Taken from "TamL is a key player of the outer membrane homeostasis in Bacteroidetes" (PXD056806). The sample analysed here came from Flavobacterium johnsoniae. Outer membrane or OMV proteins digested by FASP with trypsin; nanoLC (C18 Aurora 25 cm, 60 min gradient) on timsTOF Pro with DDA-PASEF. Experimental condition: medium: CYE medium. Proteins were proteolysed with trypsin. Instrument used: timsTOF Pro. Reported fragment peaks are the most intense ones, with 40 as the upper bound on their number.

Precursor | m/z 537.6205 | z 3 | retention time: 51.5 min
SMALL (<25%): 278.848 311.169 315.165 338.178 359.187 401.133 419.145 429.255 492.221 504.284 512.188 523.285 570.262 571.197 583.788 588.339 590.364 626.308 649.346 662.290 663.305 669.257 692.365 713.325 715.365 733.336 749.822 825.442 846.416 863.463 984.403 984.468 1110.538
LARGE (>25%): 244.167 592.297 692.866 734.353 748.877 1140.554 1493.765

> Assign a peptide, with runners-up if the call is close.
VQSILSHLATSDDPK - near certain

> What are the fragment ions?
ion	m/z
y2	244.167
b3	315.165
y3	359.187
y11-NH3++	583.788
y11++	592.297
y6	662.290
y13++	692.365
y7	733.336
y8	846.416
y14-H2O	1493.765

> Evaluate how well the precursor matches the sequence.
That is an error of +5.3 ppm, since the calculated m/z is 537.6177.

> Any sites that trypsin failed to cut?
Missed cleavages: none.

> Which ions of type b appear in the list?
b3.